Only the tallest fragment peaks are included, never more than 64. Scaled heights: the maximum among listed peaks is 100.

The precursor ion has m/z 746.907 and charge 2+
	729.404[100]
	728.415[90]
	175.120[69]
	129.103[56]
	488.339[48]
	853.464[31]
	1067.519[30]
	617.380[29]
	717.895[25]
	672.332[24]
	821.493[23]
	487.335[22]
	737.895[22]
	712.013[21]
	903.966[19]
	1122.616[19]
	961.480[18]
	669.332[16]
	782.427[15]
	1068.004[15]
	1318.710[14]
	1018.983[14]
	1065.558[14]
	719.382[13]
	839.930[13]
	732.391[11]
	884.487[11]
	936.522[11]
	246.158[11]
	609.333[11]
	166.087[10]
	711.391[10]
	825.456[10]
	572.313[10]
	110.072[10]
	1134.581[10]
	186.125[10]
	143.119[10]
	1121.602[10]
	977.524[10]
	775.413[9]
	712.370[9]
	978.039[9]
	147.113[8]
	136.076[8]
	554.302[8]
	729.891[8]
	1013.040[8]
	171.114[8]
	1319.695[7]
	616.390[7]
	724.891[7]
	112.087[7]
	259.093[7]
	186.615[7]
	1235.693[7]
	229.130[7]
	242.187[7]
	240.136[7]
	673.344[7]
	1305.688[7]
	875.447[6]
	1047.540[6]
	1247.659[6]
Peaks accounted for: 175.12 = y1+, 246.16 = y2+, 609.33 = y5+, 821.49 = y7+, 936.52 = y8+, 1065.56 = y9+, 171.11 = b2+, 672.33 = b6+, 884.49 = b8+, 1047.54 = b9+, 1134.58 = b10+, 1247.66 = b11+, 1318.71 = b12+, 229.13 = y2-NH3+, 1305.69 = y11-NH3+, 143.12 = a2+, 737.90 = precursor-H2O++, 112.09 = Imm-R-NH3, 136.08 = Imm-Y
Shortlist:
- GITREDLVYSIAR: 0.90
PTMs: none | Molecular formula: C65H109N19O21 | Theoretical neutral mass: 1491.8045 Da | Intensity explained: 25% | Bond coverage: 9 of 12 | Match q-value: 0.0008 | Termini: one end was not made by the enzyme | Order not shown by the fragments: G1-I2, T3-R4, L7-V8

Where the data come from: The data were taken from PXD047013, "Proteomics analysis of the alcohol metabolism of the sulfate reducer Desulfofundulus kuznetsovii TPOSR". Source species: Desulfofundulus sp. TPOSR. Protein cleavage by trypsin. Acquisition: HCD on Orbitrap Exploris 480.